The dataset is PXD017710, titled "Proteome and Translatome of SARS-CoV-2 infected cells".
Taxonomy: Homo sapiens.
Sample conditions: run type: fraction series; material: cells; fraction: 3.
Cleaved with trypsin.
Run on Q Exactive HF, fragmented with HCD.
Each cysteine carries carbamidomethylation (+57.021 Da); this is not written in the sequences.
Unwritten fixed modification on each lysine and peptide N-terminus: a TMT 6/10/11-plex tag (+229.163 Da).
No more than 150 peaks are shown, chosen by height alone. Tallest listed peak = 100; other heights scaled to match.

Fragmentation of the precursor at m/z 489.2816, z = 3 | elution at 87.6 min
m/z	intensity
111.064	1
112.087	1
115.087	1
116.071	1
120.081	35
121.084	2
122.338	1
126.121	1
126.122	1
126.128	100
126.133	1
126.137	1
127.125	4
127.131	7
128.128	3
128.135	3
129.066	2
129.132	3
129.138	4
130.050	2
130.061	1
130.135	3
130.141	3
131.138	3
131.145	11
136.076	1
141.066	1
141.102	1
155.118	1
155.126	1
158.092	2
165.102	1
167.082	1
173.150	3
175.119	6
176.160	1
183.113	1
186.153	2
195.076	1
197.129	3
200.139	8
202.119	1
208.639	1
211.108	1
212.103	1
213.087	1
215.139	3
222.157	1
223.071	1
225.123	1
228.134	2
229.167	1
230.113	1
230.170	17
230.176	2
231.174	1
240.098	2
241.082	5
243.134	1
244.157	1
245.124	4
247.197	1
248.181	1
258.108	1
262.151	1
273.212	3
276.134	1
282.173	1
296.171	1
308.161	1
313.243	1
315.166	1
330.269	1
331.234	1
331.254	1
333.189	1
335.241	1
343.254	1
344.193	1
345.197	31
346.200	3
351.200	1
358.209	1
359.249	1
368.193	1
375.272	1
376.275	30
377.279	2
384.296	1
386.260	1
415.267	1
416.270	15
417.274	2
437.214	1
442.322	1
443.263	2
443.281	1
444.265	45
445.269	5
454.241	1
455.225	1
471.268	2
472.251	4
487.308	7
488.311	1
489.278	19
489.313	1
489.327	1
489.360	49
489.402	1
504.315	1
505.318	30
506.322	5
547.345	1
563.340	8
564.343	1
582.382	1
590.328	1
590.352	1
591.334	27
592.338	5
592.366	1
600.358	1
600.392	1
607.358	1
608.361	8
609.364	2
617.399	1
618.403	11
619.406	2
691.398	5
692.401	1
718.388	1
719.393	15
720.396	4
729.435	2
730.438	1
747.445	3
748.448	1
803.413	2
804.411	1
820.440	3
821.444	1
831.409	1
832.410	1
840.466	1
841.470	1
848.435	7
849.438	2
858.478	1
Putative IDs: {"DVFQELEK": "99%"}
Modifications: only the fixed ones
Chemical formula: C61[13C]8H110N12[15N]2O20
Calculated mass: 1464.8230 Da
Explained intensity: 77%
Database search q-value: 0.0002
Protein: Kynureninase (KYNU, Q16719)
Precursor neutral mass: 1464.823 Da
Assigned peaks: 120.081 is immonium F, 121.084 is immonium F iso1, 126.121 is reporter, 126.122 is reporter, 126.128 is reporter, 126.133 is reporter, 126.137 is reporter, 127.125 is reporter, 127.131 is reporter, 128.128 is reporter, 128.135 is reporter, 129.132 is reporter, 129.138 is reporter, 130.135 is reporter, 130.141 is reporter, 131.138 is reporter, 131.145 is reporter, 215.139 is int EL-CO, 225.123 is int EL-H2O, 230.113 is int QE-CO, 230.170 is tag ion, 231.174 is tag ion iso1, 240.098 is int QE-H2O, 243.134 is int EL, 244.157 is y2-H2O++, 258.108 is int QE, 276.134 is int FQ, 345.197 is b1, 346.200 is b1 iso1, 359.249 is y1-NH3, 376.275 is y1, 377.279 is y1 iso1, 416.270 is a2, 417.274 is a2 iso1, 444.265 is b2, 445.269 is b2 iso1, 487.308 is y2-H2O, 488.311 is y2-H2O iso1, 489.278 is p+++, 489.313 is y2-H2O iso2, 505.318 is y2, 506.322 is y2 iso1, 563.340 is a3, 564.343 is a3 iso1, 591.334 is b3, 592.338 is b3 iso1, 600.392 is y3-H2O, 618.403 is y3, 619.406 is y3 iso1, 691.398 is a4, 692.401 is a4 iso1, 719.393 is b4, 720.396 is b4 iso1, 729.435 is y4-H2O, 730.438 is y4-H2O iso1, 747.445 is y4, 748.448 is y4 iso1, 820.440 is a5, 821.444 is a5 iso1, 831.409 is b5-NH3, 832.410 is b5-NH3 iso1, 848.435 is b5, 849.438 is b5 iso1, 858.478 is y5-NH3